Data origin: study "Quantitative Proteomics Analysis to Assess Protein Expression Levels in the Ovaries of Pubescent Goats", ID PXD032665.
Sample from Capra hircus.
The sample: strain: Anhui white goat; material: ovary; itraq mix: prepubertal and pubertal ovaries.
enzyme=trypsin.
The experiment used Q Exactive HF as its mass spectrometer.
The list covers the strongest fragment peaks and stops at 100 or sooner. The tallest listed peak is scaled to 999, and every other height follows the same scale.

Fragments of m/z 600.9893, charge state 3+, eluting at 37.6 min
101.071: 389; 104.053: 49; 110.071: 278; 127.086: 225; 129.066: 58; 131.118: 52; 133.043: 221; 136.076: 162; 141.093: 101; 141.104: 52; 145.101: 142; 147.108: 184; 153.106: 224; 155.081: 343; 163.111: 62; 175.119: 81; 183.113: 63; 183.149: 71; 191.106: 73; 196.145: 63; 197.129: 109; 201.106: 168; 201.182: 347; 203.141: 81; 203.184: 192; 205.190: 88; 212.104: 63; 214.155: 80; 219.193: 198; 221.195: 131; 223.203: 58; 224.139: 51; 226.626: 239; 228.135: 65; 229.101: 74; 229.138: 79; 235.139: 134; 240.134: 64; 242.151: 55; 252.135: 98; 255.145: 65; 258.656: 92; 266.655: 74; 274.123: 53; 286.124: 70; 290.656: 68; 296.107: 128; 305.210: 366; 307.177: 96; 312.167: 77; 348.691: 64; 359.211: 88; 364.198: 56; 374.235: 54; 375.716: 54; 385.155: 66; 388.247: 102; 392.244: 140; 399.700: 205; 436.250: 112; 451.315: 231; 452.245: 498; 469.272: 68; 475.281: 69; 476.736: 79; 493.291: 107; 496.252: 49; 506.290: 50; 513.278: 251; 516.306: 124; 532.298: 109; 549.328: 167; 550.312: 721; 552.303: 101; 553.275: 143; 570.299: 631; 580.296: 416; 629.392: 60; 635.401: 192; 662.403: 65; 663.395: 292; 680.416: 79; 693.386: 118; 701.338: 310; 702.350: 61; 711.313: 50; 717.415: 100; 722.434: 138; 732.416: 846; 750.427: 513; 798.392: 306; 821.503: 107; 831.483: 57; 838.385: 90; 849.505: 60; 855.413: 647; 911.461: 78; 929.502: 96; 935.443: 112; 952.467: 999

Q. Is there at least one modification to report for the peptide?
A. Yes, list an iTRAQ 8-plex tag on the N-terminus.

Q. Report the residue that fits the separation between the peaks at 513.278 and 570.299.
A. Difference 57.021, in line with glycine (G) (residue mass 57.021).

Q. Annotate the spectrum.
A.
175.119 y1 +R
513.278 y5
570.299 y6 +G
701.338 y7 +M
798.392 y8 +P
399.700 y8 2+
855.413 y9 +G
952.467 y10 +P
476.736 y10 2+
392.244 b1 +(+304.21)-S
493.291 b2 +T
550.312 b3 +G
663.395 b4 +I
750.427 b5 +S
849.505 b6 +V
255.145 y2-NH3
312.167 y3-NH3
496.252 y5-NH3
553.275 y6-NH3
838.385 y9-NH3
935.443 y10-NH3
475.281 b2-H2O
532.298 b3-H2O
732.416 b5-H2O
831.483 b6-H2O
635.401 a4
722.434 a5
821.503 a6
127.086 internal-PG-CO
155.081 internal-PG
197.129 internal-VP
201.106 internal-PM-CO
229.101 internal-PM
252.135 internal-PGP
286.124 internal-GPM
104.053 M immonium
305.210 intact tag

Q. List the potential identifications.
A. (+304.21)-STGISVPGPMGPSGPR
P(correct): 0.99
Runners-up: none

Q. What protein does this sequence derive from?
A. Collagen alpha-1(I) chain (A0A8C2SF20), residues 171 to 186; it is shared, with other genes numbering 1.

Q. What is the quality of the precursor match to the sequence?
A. The deviation from the calculated m/z of 600.9908 is -2.6 ppm.

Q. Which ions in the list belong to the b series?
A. b1, b2, b3, b4, b5 and b6.